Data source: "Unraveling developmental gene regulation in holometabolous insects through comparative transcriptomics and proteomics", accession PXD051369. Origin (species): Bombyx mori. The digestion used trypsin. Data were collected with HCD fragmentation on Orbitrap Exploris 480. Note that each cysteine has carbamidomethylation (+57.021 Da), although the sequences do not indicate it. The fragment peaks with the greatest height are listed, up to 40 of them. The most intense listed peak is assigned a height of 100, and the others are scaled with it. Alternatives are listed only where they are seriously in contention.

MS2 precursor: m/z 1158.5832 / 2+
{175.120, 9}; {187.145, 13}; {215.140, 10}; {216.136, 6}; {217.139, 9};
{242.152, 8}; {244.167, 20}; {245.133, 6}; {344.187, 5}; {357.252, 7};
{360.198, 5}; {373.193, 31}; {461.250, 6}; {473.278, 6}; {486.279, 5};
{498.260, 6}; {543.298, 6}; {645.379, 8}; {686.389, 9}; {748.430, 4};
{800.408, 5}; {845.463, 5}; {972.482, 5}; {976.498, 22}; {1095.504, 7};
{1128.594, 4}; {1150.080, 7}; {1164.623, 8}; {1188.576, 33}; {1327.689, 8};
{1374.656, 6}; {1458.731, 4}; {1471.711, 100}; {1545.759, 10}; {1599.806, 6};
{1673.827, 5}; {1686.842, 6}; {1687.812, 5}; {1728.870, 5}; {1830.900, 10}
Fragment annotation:
y1 +R 175.120
y3 +GQ 360.198
y4 +T 461.250
y6 +AI 645.379
y9 +AME 976.498
y11 +PD 1188.576
y12 +W 1374.656
y13 +P 1471.711
y14 +K 1599.806
y14++ 800.408
y15 +S 1686.842
y17 +GS 1830.900
b2 +ML 245.133
b3 +Q 373.193
b4 +L 486.279
b5 +G 543.298
b8 +SSK 845.463
b10 +PW 1128.594
a2 217.139
prec-NH3++ 1150.080
internal IT-CO 187.145
internal IT 215.140
internal SK 216.136
internal LQ 242.152
Match: MLQLGSSKPWPDAMEAITGQR
Est. probability: 99%
Mods: none
Molecular formula: C100H162N28O31S2
Calculated mass: 2315.1402 Da
Matched intensity: 74%
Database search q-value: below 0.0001
Protein match: Angiotensin-converting enzyme (B9X255)
Protein positions: 565-585
Measured neutral mass: 2315.152 Da
Order not fixed by the main ion series: M1-L2, P11-D12, A13-E15, A16-I17, G19-Q20